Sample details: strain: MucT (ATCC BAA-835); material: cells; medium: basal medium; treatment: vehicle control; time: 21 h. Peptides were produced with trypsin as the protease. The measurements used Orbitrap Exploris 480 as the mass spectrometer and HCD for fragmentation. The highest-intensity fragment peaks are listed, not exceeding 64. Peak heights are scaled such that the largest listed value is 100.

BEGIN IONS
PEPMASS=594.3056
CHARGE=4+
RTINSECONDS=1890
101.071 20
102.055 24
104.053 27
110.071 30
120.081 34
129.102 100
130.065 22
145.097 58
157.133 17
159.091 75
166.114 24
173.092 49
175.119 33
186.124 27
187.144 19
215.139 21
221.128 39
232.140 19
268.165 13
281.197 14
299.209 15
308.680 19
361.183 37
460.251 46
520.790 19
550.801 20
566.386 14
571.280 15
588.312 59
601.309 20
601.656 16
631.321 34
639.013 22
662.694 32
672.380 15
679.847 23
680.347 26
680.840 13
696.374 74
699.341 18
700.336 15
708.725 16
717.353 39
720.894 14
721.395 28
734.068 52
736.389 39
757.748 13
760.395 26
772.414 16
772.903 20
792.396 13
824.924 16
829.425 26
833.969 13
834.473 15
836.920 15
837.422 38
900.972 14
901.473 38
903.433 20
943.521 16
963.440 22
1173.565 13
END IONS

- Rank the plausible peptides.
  {"GKLPTGPINHMDPLWEQVEGR": "very high"}

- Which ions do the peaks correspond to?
  - Imm-W, 159.091
- y5, 588.312
- y4, 460.251
- b14(2+), 736.389
- y6, 717.353
- y3, 361.183
- b12(2+), 631.321
- y1, 175.119
- Imm-H, 110.071
- b2, 186.124
- Imm-M, 104.053
- b15(2+), 829.425
- b13(2+)+i, 680.347
- Imm-E, 102.055
- b13(2+), 679.847
- Imm-Q, 101.071
- y7, 903.433
- y2, 232.140
- y6-H2O, 699.341
- y5-NH3, 571.280
- b3, 299.209
- b3-H2O, 281.197
- int GPI, 268.165